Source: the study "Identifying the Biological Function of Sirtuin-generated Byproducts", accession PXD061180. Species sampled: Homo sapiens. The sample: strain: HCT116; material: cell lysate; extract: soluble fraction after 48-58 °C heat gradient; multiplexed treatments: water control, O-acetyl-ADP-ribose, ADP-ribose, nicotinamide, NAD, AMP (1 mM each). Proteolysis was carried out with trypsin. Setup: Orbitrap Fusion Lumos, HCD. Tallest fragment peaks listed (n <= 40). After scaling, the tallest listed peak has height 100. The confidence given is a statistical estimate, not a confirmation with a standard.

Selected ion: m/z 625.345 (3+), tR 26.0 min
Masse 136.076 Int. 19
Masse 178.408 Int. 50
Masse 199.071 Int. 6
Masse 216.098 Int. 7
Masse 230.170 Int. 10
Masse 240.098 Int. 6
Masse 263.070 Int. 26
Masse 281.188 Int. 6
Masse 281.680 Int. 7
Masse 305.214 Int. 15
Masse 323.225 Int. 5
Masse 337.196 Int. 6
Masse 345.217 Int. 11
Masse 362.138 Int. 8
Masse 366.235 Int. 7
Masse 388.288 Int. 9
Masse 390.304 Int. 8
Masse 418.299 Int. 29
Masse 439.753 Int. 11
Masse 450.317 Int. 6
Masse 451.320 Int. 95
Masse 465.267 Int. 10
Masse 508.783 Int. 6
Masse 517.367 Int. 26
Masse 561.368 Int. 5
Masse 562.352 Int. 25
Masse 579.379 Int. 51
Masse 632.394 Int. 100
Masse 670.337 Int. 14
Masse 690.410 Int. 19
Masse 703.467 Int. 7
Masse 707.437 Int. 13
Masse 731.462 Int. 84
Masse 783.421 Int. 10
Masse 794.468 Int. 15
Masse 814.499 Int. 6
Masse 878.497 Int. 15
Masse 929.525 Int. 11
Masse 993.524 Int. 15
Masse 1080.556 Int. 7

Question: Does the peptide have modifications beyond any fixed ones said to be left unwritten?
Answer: Yes. What should be reported: a TMTpro tag on the N-terminus, oxidation on M5 and a TMTpro tag on K11.

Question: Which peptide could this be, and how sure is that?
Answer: (tmtpro)-IVDVM(ox)DSSQQK(tmtpro)
ID confidence: 99%

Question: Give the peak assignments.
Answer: SQ internal = 216.10, M(ox)D internal = 263.07, y2-NH3++ = 281.68, intact tag = 305.21, DVM(ox) internal = 362.14, a1 = 390.30, b1 = 418.30, y1 = 451.32, b2 = 517.37, y2-H2O = 561.37, y2-NH3 = 562.35, y2 = 579.38, b3 = 632.39, y3-NH3 = 690.41, a4 = 703.47, y3 = 707.44, b4 = 731.46, y4 = 794.47, b5-CH4SO = 814.50, b5 = 878.50, b6-CH4SO = 929.53, b6 = 993.52, b7 = 1080.56

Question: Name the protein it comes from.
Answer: WD repeat and HMG-box DNA-binding protein 1 (WDHD1, O75717), residues 120 to 130.